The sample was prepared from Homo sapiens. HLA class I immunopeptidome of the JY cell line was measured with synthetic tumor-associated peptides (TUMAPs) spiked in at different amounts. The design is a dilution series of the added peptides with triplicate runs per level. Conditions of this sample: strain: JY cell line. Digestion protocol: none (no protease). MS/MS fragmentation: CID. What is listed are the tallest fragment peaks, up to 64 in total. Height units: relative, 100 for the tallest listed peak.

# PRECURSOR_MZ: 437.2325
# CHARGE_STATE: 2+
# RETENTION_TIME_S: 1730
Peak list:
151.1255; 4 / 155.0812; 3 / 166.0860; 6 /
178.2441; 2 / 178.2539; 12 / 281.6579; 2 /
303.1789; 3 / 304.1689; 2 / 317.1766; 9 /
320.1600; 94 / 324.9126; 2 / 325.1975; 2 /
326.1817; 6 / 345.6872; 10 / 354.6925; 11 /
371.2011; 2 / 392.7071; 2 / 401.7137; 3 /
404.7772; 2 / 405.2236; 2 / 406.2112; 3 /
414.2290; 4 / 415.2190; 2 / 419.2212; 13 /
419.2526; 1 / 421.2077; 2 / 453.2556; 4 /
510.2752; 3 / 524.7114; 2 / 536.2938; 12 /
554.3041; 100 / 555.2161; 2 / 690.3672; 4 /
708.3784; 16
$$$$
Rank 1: APRAGTPGF, probability 0.99
Elemental formula: C39H60N12O11
Calculated mass: 872.4505 Da
Explained intensity: 82%
Backbone bonds with an ion: 6 of 8
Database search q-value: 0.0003
Taxon: Homo sapiens
Observed mass: 872.450 Da
Order not shown by the fragments: P2-R3, A4-G5
Peak labels: 554.3041: b_6 | 320.1600: y_3 | 708.3784: b_8 | 536.2938: b_6-H2O | 354.6925: b_8++ | 345.6872: b_8-H2O++ | 317.1766: b_7-H2O++ | 326.1817: b_7++ | 166.0860: y_1 | 453.2556: b_5 | 690.3672: b_8-H2O | 155.0812: internal-PG | 401.7137: y_8++ | 421.2077: y_4 | 392.7071: y_8-H2O++ | 325.1975: b_3